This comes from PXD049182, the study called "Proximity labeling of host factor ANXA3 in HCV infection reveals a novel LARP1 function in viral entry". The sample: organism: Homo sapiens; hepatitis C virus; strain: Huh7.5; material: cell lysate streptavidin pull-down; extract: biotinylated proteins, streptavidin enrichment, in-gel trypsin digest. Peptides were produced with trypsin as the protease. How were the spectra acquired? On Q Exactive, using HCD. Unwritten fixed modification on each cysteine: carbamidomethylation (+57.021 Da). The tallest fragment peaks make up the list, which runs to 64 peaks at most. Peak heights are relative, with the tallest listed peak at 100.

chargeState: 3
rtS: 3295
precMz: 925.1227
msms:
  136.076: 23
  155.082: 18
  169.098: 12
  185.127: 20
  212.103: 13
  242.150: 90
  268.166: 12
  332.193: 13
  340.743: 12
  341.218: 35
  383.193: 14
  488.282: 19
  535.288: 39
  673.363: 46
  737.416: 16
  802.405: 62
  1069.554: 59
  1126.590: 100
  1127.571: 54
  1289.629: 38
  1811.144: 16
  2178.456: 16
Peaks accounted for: 1126.590: y11+, 242.150: b2+, 802.405: y7+, 1069.554: y10+, 673.363: y6+, 535.288: y10++, 1289.629: y12+, 341.218: b3+, 136.076: Y immonium, 185.127: y1+, 488.282: y4+, 155.082: internal GP, 737.416: b7+, 383.193: internal PAVD, 332.193: y2+, 212.103: internal GPG, 268.166: internal PAV, 169.098: internal PA
First choice: LQVEPAVDTSGVQCYGPGIEGQGVFR(+10)
Probability: 90%
Bonds covered: 11 of 25
Measured neutral mass: 2772.346 Da